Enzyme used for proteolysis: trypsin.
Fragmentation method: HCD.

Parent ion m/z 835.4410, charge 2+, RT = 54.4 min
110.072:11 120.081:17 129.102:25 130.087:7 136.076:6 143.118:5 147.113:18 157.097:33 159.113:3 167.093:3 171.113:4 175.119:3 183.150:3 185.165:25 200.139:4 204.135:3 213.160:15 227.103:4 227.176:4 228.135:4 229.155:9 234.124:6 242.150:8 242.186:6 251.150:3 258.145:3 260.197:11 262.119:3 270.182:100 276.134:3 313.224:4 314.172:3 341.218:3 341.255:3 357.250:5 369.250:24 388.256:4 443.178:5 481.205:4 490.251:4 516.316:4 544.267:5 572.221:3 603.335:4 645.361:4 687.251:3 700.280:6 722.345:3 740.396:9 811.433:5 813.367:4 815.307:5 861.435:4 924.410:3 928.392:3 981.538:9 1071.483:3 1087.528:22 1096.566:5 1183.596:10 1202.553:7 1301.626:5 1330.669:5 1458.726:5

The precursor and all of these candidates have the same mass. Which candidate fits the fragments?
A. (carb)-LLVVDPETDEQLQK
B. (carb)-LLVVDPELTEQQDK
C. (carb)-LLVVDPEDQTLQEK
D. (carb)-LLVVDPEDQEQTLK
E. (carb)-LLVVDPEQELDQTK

A, which is (carb)-LLVVDPETDEQLQK. The matched b and y ions number 12 for A, 9 for B, 9 for C, 10 for D and 9 for E.

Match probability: 0.99
Assignments: 129.102 -> a1, 130.087 -> y1-NH3, 147.113 -> y1, 157.097 -> b1, 185.165 -> LV-CO internal, 213.160 -> LV internal, 227.103 -> PE internal, 242.150 -> QL internal, 242.186 -> a2, 258.145 -> y2-NH3, 270.182 -> b2, 314.172 -> VVD internal, 341.255 -> a3, 369.250 -> b3, 388.256 -> y3, 443.178 -> DPET internal, 516.316 -> y4, 544.267 -> y9++, 572.221 -> PETDE internal, 645.361 -> y5, 700.280 -> PETDEQ internal, 861.435 -> y7, 1087.528 -> y9, 1202.553 -> y10, 1301.626 -> y11